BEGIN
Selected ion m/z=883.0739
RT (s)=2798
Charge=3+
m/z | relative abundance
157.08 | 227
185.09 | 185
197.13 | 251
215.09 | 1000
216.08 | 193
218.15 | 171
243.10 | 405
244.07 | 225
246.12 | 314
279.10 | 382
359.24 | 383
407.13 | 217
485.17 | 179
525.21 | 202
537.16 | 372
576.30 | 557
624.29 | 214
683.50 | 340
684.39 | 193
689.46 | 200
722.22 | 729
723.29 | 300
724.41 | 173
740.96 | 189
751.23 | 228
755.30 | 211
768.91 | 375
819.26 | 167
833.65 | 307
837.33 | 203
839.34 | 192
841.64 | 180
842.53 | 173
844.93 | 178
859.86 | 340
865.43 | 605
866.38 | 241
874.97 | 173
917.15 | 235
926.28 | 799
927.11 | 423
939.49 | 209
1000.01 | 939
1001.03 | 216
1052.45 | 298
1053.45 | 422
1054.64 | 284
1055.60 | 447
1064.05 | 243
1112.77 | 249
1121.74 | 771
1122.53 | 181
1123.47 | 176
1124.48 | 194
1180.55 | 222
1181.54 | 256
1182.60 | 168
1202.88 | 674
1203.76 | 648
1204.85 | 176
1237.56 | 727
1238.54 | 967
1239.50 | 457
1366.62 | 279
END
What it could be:
* EIYDQFGEEGLKGGAGGTDGQ(+0.98)GGTFR	possible
Precursor neutral mass: 2646.200 Da
Matched peaks:
| m/z | ion |
|---|---|
| 157.08 | y1-H2O |
| 215.09 | a2 |
| 243.10 | b2 |
| 537.16 | y5 |
| 723.29 | y7 |
| 724.41 | y7 M+1 |
| 768.91 | y17^2 |
| 833.65 | y18^2 |
| 926.28 | y20^2 |
| 939.49 | y9 |
| 1000.01 | y21^2 |
| 1053.45 | y11 |
| 1054.64 | y11 M+1 |
| 1064.05 | y22^2 |
| 1121.74 | y23^2 |
| 1124.48 | y12 |
| 1181.54 | y13 |
| 1182.60 | y13 M+1 |
| 1202.88 | y24^2 |
| 1238.54 | y14 |
| 1239.50 | y14 M+1 |
| 1366.62 | y15 |

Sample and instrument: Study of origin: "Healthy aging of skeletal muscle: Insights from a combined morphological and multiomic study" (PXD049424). The sample under study is from Homo sapiens. Sample details: material: skeletal muscle biopsy; clinical group: healthy (no neuromuscular disorder); extract: whole tissue protein lysate, tryptic digest. Proteins were cut into peptides with trypsin. Setup: Orbitrap Fusion Lumos, HCD. Expect fragment mass errors of up to 0.5 m/z.